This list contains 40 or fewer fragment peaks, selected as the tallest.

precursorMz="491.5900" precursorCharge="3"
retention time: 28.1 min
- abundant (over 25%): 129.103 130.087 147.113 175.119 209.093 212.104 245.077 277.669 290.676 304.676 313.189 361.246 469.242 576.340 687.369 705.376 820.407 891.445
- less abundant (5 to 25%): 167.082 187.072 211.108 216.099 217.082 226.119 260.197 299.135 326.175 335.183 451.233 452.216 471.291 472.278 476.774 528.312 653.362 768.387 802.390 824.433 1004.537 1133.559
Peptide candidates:
#1 PNKELADESQTLK - 0.90
Share of listed intensity explained: 73% | Source protein: NSFL1 cofactor p47 (NSFL1C, Q9UNZ2) | Organism: Homo sapiens | Observed mass: 1471.748 Da
Labelled peaks:
129.103,y1-H2O
130.087,y1-NH3
147.113,y1
187.072,int(AD)
212.104,b2
216.099,int(SQ)
217.082,int(ES)
226.119,b4-H2O²⁺
245.077,int(DE)
260.197,y2
361.246,y3
451.233,b4-H2O
452.216,b4-NH3
469.242,b4
471.291,y4-H2O
472.278,y4-NH3
576.340,y5
653.362,b6
687.369,y6-H2O
705.376,y6
768.387,b7
802.390,y7-H2O
820.407,y7
891.445,y8
1004.537,y9
1133.559,y10

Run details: Source species: Homo sapiens. Which fragmentation method? HCD.